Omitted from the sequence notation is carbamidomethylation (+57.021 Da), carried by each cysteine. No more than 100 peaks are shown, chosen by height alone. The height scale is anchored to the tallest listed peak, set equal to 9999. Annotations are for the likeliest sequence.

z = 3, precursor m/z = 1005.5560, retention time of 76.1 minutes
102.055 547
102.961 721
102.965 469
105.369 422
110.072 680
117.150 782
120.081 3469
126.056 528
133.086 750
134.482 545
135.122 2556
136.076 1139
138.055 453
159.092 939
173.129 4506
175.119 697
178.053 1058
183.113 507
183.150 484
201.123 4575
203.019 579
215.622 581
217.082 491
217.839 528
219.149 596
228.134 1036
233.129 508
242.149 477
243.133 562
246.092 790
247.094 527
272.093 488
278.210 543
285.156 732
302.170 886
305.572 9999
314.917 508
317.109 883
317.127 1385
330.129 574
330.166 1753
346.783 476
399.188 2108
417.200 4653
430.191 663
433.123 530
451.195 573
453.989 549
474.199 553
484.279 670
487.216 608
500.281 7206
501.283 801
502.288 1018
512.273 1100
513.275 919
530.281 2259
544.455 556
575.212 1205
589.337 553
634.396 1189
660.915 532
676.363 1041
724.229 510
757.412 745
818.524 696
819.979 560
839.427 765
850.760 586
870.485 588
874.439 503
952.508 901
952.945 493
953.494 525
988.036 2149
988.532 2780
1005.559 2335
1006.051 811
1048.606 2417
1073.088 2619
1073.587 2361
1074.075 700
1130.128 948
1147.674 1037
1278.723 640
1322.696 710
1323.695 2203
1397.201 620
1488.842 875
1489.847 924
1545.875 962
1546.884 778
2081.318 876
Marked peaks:
  500.281 y4+
  634.396 y5+
  818.524 y7+
  1048.606 y9+
  1147.674 y10+
  1278.723 y11+
  1488.842 y13+
  1545.875 y14+
  988.036 y19++
  1073.088 y21++
  201.123 b2+
  302.170 b3+
  417.200 b4+
  530.281 b5+
  757.412 b7+
  870.485 b8+
  135.122 y1-H2O+
  183.113 b2-H2O+
  399.188 b4-H2O+
  512.273 b5-H2O+
  173.129 a2+
  502.288 a5+
  1005.559 precursor+++
  217.082 internal-TD
  228.134 internal-IN
  285.156 internal-NIG
  317.109 internal-GGSD
  330.166 internal-ITD
  102.055 immonium E
  136.076 immonium Y
  501.283 y4+ M+1
  988.532 y19++ M+1
  1073.587 y21++ M+1
  1074.075 y21++ M+2
  1489.847 y13+ M+1
  1546.884 y14+ M+1
Peptide candidates:
* SITDIINIGIGGSDLGPLMVTEALK(+6)PYSK(+6), 99%
Formula: C122[13C]12H224N32O43S
Error: +0.4 ppm
Explained intensity: 55%
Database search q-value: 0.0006
Residues the ladder does not order: S1-I2, I6-N7, G9-I10, G11-L15, P17-L18, T21-E22, A23-L24, P26-K29

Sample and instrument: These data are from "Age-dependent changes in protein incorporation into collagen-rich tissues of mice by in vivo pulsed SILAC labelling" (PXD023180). Organism(s): Mus musculus. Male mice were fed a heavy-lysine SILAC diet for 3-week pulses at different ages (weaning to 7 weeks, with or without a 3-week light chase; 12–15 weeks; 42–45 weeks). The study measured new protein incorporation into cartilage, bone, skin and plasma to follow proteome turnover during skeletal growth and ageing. Bone/cartilage: DTT/IAA, 4 M GuHCl, trypsin; plasma and cryomilled skin: urea/SDS extraction, methanol/chloroform precipitation, trypsin; C18 SPE. Nano-LC (50 cm EASY-Spray, 60 min gradient) on Orbitrap Fusion Lumos or Q Exactive HF. Proteolysis: trypsin. Fragmentation was done with HCD.